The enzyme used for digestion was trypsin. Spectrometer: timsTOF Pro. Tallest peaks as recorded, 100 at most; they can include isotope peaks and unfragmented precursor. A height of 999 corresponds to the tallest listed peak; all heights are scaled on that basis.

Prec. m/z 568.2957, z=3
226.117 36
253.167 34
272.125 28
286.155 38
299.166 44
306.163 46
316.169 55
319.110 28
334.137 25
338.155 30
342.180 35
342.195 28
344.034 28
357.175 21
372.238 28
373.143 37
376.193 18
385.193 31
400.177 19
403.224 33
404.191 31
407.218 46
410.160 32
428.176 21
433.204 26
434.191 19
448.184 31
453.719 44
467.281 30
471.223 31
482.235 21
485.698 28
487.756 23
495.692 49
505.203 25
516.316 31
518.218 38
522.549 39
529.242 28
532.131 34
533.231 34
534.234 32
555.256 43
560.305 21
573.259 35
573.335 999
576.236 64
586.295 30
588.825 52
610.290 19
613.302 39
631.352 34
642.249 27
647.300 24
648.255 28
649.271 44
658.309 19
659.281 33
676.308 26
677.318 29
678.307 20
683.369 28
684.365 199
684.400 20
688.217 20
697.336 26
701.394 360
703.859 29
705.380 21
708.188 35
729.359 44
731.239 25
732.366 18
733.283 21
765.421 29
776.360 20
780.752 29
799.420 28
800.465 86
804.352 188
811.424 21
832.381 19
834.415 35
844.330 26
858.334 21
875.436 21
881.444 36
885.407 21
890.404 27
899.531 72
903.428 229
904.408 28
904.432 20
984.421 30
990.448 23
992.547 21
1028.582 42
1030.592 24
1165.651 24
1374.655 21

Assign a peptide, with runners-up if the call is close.
VGDAGAGFEVVQGILDR
Estimated confidence: 0.99

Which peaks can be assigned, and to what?
272.125: b3, 342.195: y6-H2O 2+, 400.177: b5, 403.224: y3, 471.223: b6, 516.316: y4, 573.335: y5, 684.365: y6-NH3, 701.394: y6, 776.360: a9, 800.465: y7, 804.352: b9, 885.407: b10-H2O, 899.531: y8, 903.428: b10, 904.432: b10 13C, 1028.582: y9